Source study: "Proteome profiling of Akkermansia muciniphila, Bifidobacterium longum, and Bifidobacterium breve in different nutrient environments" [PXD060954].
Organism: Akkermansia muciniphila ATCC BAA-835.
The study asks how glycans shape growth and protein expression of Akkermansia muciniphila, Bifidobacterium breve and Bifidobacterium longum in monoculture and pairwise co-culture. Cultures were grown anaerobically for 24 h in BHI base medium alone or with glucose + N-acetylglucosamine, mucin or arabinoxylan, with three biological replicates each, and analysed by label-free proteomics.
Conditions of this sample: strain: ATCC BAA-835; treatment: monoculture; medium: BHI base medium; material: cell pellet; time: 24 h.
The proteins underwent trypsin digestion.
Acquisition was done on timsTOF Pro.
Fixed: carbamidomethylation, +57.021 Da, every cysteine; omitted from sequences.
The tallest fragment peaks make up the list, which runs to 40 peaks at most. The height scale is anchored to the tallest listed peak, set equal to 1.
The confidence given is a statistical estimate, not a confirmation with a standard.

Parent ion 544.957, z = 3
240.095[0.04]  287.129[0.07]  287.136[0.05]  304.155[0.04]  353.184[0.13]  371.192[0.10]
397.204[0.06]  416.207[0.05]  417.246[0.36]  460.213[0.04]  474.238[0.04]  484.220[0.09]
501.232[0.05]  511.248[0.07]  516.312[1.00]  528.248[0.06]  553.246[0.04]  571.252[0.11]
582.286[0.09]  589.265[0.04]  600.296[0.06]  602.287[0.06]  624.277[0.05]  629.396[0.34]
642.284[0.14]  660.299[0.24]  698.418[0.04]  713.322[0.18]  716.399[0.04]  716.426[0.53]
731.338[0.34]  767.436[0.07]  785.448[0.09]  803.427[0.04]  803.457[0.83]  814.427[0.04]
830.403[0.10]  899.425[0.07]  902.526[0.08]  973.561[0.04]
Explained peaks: 417.246 is y3 +IER | 516.312 is y4 +V | 629.396 is y5 +I | 716.426 is y6 +S | 803.457 is y7 +S | 902.526 is y8 +V | 973.561 is y9 +A | 371.192 is b3 +EQL | 589.265 is b5 +MS | 660.299 is b6 +A | 731.338 is b7 +A | 830.403 is b8 +V | 287.136 is y2-NH3 | 698.418 is y6-H2O | 785.448 is y7-H2O | 240.095 is b2-H2O | 353.184 is b3-H2O | 484.220 is b4-H2O | 571.252 is b5-H2O | 642.284 is b6-H2O | 713.322 is b7-H2O | 899.425 is b9-H2O
Proposed peptide: EQLMSAAVSSIVIER (confidence 0.99)
Formula: C69H121N19O24S
Calculated mass: 1631.8553 Da
Intensity explained: 83%
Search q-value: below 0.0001
Species: Akkermansia muciniphila
Measured neutral mass: 1631.849 Da
Residues the ladder does not order: E1-L3, M4-S5, I13-R15